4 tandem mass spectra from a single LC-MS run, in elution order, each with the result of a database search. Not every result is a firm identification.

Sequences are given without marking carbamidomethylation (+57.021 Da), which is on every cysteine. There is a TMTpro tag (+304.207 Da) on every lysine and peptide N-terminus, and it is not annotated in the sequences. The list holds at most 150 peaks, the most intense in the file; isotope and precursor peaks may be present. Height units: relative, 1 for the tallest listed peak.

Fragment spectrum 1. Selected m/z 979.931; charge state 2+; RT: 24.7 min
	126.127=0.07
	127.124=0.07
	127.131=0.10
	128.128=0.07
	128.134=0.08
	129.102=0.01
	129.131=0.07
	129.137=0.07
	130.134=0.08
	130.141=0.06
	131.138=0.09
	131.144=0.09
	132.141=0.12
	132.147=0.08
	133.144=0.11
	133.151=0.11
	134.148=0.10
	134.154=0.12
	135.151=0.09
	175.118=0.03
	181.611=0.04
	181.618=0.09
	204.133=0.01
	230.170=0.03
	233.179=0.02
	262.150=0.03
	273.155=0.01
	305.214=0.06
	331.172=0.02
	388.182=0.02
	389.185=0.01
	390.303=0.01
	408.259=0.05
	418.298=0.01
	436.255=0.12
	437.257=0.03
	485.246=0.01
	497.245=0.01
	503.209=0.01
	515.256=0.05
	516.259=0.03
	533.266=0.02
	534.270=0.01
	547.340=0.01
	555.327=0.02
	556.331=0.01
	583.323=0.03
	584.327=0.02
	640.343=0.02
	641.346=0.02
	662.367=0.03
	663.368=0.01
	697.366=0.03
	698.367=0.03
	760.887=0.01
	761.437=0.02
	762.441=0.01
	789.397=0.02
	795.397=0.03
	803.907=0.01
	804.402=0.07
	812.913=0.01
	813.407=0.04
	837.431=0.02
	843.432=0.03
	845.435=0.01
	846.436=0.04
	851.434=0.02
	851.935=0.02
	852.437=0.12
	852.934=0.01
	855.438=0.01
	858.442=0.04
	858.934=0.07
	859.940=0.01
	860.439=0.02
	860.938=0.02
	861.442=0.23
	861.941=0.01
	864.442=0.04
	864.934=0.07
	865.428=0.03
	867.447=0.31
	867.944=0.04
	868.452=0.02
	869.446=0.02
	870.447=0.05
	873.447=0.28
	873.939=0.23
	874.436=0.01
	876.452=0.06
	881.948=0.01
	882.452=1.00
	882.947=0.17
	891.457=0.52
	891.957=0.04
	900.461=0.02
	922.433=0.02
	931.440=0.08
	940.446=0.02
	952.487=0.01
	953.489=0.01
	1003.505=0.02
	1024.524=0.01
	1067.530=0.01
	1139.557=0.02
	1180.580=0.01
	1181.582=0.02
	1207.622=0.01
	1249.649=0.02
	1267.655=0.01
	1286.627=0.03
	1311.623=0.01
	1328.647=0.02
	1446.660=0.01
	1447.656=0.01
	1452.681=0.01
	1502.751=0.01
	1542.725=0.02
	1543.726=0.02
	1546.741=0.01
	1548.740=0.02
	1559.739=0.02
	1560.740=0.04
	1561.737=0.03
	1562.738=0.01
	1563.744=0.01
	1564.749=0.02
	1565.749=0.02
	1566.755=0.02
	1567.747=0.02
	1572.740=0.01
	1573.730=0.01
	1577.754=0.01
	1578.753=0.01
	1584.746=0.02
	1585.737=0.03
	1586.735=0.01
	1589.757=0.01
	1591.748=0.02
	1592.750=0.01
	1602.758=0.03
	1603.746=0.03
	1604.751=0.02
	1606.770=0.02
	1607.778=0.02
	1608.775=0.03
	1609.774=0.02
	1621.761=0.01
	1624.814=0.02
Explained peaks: [(175.118, "y1"), (262.150, "y2"), (436.255, "b1"), (583.323, "b2"), (640.343, "b3"), (697.366, "b4"), (851.434, "b6"), (952.487, "b7"), (331.172, "y3-H3PO4"), (515.256, "y5-H3PO4"), (408.259, "a1"), (555.327, "a2"), (305.214, "intact tag"), (126.127, "reporter"), (127.124, "reporter"), (127.131, "reporter"), (128.128, "reporter"), (128.134, "reporter"), (129.131, "reporter"), (129.137, "reporter"), (130.134, "reporter"), (130.141, "reporter"), (131.138, "reporter"), (131.144, "reporter"), (132.141, "reporter"), (132.147, "reporter"), (133.144, "reporter"), (133.151, "reporter"), (134.148, "reporter"), (134.154, "reporter"), (135.151, "reporter"), (437.257, "b1 M+1"), (516.259, "y5-H3PO4 M+1"), (556.331, "a2 M+1"), (584.327, "b2 M+1"), (641.346, "b3 M+1"), (698.367, "b4 M+1"), (953.489, "b7 M+1")]
Candidate sequences:
1. MFGGPGTAS[+79.9663]RPSS[+79.9663]SR, 60%
2. MFGGPGTAS[+79.9663]RPS[+79.9663]SSR, 15%
The doubt is over which residue is modified.

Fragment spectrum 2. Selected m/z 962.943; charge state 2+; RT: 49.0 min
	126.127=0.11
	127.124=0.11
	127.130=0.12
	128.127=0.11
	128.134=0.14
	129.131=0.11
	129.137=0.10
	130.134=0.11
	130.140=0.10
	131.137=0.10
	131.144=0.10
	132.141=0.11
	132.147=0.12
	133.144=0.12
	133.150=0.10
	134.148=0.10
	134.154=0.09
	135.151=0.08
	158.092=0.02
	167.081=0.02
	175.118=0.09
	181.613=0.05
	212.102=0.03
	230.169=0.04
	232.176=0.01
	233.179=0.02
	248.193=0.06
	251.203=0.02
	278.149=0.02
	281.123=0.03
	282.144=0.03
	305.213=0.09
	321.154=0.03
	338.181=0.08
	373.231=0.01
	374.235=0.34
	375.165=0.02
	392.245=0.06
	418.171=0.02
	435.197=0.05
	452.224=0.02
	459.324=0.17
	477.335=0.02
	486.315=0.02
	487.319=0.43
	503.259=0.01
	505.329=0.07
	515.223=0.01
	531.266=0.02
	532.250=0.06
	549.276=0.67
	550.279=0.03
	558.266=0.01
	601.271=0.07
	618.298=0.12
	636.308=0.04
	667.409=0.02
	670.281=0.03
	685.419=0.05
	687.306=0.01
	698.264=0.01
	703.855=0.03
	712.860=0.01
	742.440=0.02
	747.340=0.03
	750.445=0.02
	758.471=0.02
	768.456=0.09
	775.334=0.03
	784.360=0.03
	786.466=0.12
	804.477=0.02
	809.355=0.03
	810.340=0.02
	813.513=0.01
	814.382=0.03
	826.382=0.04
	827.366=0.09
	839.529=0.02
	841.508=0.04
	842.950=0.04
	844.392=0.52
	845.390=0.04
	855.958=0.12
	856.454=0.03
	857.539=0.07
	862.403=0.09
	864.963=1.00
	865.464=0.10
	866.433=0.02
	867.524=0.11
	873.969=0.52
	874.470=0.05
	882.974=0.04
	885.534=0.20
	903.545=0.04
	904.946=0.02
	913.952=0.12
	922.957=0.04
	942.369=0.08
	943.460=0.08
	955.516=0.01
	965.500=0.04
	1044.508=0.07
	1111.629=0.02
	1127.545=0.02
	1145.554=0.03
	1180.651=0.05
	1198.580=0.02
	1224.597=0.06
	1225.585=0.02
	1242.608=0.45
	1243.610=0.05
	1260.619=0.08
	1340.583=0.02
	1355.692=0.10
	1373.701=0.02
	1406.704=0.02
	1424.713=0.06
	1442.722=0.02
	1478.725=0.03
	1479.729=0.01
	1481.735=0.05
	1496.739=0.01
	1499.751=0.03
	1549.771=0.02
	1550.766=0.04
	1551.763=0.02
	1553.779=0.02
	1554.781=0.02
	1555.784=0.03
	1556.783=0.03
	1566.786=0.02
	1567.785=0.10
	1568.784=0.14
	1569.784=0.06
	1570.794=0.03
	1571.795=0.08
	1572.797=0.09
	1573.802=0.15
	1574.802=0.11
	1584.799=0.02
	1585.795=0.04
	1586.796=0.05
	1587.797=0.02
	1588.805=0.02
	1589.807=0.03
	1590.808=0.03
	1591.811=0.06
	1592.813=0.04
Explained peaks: [(175.118, "y1"), (338.181, "y2"), (452.224, "y3"), (549.276, "y4"), (942.369, "y7"), (1340.583, "y11"), (158.092, "y1-NH3"), (321.154, "y2-NH3"), (435.197, "y3-NH3"), (531.266, "y4-H2O"), (532.250, "y4-NH3"), (618.298, "y5-H3PO4"), (698.264, "y5-H2O"), (747.340, "y6-H3PO4"), (844.392, "y7-H3PO4"), (943.460, "y8-H3PO4"), (1044.508, "y9-H3PO4"), (1145.554, "y10-H3PO4"), (1242.608, "y11-H3PO4"), (1355.692, "y12-H3PO4"), (487.319, "b2-H3PO4"), (685.419, "b4-H3PO4"), (786.466, "b5-H3PO4"), (866.433, "b5-H2O"), (885.534, "b6-H3PO4"), (965.500, "b6-H2O"), (1111.629, "b8-H3PO4"), (913.952, "precursor-H3PO4^2+"), (212.102, "internal PN"), (375.165, "internal PNY"), (305.213, "intact tag"), (126.127, "reporter"), (127.124, "reporter"), (127.130, "reporter"), (128.127, "reporter"), (128.134, "reporter"), (129.131, "reporter"), (129.137, "reporter"), (130.134, "reporter"), (130.140, "reporter"), (131.137, "reporter"), (131.144, "reporter"), (132.141, "reporter"), (132.147, "reporter"), (133.144, "reporter"), (133.150, "reporter"), (134.148, "reporter"), (134.154, "reporter"), (135.151, "reporter"), (550.279, "y4 M+1"), (845.390, "y7-H3PO4 M+1"), (1243.610, "y11-H3PO4 M+1")]
Candidate sequences:
1. S[+79.9663]LPTTVPES[+79.9663]PNYR, 99%

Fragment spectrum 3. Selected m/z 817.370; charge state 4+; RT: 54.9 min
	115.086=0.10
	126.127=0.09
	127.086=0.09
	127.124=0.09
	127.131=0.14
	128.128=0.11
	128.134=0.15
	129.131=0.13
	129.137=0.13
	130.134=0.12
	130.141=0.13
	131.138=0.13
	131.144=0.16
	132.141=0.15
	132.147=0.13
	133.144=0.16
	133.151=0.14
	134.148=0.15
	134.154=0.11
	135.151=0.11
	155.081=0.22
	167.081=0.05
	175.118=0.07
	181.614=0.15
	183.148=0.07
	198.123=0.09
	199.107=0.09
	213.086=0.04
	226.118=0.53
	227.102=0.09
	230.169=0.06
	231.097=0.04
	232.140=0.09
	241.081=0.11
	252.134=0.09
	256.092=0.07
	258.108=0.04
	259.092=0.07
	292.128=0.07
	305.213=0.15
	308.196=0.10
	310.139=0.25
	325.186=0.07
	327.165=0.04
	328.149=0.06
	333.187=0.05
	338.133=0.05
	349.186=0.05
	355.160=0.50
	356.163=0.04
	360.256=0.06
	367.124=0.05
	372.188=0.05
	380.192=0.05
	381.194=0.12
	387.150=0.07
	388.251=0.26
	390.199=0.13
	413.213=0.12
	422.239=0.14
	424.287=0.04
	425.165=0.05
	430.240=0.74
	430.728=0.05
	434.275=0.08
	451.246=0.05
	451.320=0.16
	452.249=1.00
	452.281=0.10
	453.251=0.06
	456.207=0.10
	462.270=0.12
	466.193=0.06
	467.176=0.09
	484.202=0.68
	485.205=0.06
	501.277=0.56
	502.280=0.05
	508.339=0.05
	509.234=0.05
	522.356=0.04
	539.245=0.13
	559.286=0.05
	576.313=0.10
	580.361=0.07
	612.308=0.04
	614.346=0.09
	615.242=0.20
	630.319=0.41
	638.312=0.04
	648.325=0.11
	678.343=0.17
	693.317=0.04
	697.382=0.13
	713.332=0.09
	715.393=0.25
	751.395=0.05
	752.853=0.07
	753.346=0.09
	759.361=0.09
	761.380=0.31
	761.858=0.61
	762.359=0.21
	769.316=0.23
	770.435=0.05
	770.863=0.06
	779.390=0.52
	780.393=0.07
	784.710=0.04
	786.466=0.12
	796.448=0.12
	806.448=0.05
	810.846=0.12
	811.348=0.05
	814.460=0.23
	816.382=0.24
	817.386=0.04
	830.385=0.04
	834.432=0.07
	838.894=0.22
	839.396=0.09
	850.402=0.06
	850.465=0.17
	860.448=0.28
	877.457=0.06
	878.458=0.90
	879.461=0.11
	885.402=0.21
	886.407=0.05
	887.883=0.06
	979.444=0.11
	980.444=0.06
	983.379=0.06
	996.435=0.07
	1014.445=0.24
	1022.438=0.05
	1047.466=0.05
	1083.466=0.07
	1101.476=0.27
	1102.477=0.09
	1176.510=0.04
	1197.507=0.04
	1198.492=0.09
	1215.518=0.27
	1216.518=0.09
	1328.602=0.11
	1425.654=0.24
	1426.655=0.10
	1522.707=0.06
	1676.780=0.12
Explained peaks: [(175.118, "y1"), (232.140, "y2"), (333.187, "y3"), (430.240, "y4"), (501.277, "y5"), (630.319, "y6"), (759.361, "y7"), (983.379, "y9"), (810.846, "y15^2+"), (887.883, "y17^2+"), (452.249, "b1"), (678.343, "b3"), (779.390, "b4"), (878.458, "b5"), (413.213, "y4-NH3"), (612.308, "y6-H2O"), (885.402, "y9-H3PO4"), (1014.445, "y10-H3PO4"), (1101.476, "y11-H3PO4"), (1215.518, "y12-H3PO4"), (1328.602, "y13-H3PO4"), (1425.654, "y14-H3PO4"), (713.332, "y14-H3PO4^2+"), (1522.707, "y15-H3PO4"), (761.858, "y15-H3PO4^2+"), (1676.780, "y17-H3PO4"), (838.894, "y17-H3PO4^2+"), (614.346, "b3-CH4SO"), (715.393, "b4-CH4SO"), (761.380, "b4-H2O"), (814.460, "b5-CH4SO"), (860.448, "b5-H2O"), (751.395, "a4"), (850.465, "a5"), (127.086, "internal PG-CO"), (155.081, "internal PG"), (198.123, "internal PQ-CO"), (199.107, "internal PT"), (213.086, "internal ET-H2O"), (226.118, "internal PQ"), (227.102, "internal PE"), (231.097, "internal ET"), (241.081, "internal EE-H2O"), (252.134, "internal PGP"), (258.108, "internal QE"), (259.092, "internal EE"), (308.196, "internal PPL"), (310.139, "internal PET-H2O"), (325.186, "internal VPQ"), (327.165, "internal APTG"), (328.149, "internal PET"), (349.186, "internal PGPP"), (355.160, "internal PQE"), (387.150, "internal QEE"), (422.239, "internal PPLN"), (462.270, "internal PGPPL"), (484.202, "internal PQEE"), (576.313, "internal PGPPLN"), (615.242, "internal PQEEM"), (638.312, "internal PPLNSE"), (305.213, "intact tag"), (126.127, "reporter"), (127.124, "reporter"), (127.131, "reporter"), (128.128, "reporter"), (128.134, "reporter"), (129.131, "reporter"), (129.137, "reporter"), (130.134, "reporter"), (130.141, "reporter"), (131.138, "reporter"), (131.144, "reporter"), (132.141, "reporter"), (132.147, "reporter"), (133.144, "reporter"), (133.151, "reporter"), (134.148, "reporter"), (134.154, "reporter"), (135.151, "reporter"), (356.163, "internal PQE M+1"), (453.251, "b1 M+1"), (485.205, "internal PQEE M+1"), (502.280, "y5 M+1"), (762.359, "y15-H3PO4^2+ M+1"), (780.393, "b4 M+1"), (811.348, "y15^2+ M+1"), (839.396, "y17-H3PO4^2+ M+1"), (879.461, "b5 M+1"), (886.407, "y9-H3PO4 M+1"), (1102.477, "y11-H3PO4 M+1"), (1216.518, "y12-H3PO4 M+1"), (1426.655, "y14-H3PO4 M+1")]
Candidate sequences:
1. M[+15.9949]PETVPQEEMPGPPLNSES[+79.9663]GEEAPTGR, 99%

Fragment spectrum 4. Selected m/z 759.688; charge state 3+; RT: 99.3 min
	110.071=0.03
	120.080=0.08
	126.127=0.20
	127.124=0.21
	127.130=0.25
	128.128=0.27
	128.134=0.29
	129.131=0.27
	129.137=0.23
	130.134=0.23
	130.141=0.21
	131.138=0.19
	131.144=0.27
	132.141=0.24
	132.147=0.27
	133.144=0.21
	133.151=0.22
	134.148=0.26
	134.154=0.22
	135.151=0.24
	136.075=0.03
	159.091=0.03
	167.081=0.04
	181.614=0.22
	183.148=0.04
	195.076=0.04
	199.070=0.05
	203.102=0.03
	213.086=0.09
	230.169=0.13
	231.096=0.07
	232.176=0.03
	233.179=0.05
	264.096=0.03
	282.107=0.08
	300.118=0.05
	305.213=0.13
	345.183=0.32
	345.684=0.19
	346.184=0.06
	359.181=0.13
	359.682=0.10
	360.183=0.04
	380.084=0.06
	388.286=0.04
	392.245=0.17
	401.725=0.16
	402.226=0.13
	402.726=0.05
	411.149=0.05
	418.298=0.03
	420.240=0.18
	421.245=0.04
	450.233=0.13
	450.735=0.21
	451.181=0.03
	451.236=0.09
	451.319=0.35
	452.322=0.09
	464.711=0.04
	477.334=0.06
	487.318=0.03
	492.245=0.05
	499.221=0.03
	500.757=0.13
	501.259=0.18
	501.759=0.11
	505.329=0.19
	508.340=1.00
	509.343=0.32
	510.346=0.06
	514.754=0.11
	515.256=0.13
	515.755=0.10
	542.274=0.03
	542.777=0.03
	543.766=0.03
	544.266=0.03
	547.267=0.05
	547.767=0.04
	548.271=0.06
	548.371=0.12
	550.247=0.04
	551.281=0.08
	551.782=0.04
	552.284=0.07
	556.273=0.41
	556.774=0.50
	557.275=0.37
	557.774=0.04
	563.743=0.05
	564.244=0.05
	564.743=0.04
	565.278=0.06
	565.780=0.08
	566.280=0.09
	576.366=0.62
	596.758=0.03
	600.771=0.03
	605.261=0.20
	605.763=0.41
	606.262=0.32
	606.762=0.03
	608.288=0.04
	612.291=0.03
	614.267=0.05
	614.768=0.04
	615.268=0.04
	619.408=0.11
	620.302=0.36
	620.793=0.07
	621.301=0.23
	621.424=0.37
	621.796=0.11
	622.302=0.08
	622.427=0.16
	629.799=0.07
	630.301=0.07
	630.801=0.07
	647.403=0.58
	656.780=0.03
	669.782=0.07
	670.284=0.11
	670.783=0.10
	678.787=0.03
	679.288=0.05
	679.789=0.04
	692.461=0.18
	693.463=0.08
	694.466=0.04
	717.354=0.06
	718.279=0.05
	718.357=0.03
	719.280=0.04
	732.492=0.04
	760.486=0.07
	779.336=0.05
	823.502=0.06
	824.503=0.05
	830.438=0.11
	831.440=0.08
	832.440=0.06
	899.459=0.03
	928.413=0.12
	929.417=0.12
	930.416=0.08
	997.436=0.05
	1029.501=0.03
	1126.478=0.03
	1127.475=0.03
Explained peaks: [(451.319, "y1"), (508.340, "y2"), (621.424, "y3"), (692.461, "y4"), (823.502, "y5"), (420.240, "b1"), (551.281, "b2"), (718.279, "b3"), (928.413, "b5"), (620.302, "b3-H3PO4"), (717.354, "b4-H3PO4"), (830.438, "b5-H3PO4"), (997.436, "b6-H3PO4"), (1126.478, "b7-H3PO4"), (392.245, "a1"), (305.213, "intact tag"), (126.127, "reporter"), (127.124, "reporter"), (127.130, "reporter"), (128.128, "reporter"), (128.134, "reporter"), (129.131, "reporter"), (129.137, "reporter"), (130.134, "reporter"), (130.141, "reporter"), (131.138, "reporter"), (131.144, "reporter"), (132.141, "reporter"), (132.147, "reporter"), (133.144, "reporter"), (133.151, "reporter"), (134.148, "reporter"), (134.154, "reporter"), (135.151, "reporter"), (421.245, "b1 M+1"), (452.322, "y1 M+1"), (509.343, "y2 M+1"), (510.346, "y2 M+2"), (621.301, "b3-H3PO4 M+1"), (622.302, "b3-H3PO4 M+2"), (622.427, "y3 M+1"), (693.463, "y4 M+1"), (694.466, "y4 M+2"), (718.357, "b4-H3PO4 M+1"), (719.280, "b3 M+1"), (824.503, "y5 M+1"), (831.440, "b5-H3PO4 M+1"), (832.440, "b5-H3PO4 M+2"), (929.417, "b5 M+1"), (930.416, "b5 M+2"), (1127.475, "b7-H3PO4 M+1")]
Candidate sequences:
1. DMS[+79.9663]PLS[+79.9663]ETEMALGK, 99%

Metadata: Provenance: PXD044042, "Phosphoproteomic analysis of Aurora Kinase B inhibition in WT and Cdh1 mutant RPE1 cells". The sample was taken from Homo sapiens. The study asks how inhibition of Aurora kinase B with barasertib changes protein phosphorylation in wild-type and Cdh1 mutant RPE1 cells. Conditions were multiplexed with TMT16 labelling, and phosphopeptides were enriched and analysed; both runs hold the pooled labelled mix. Sample conditions: strain: RPE1; material: cells; tmt mix: wild type and Cdh1 mutant, barasertib and untreated. The proteins underwent trypsin digestion. Fragmentation was carried out by HCD, with Orbitrap Eclipse as the instrument.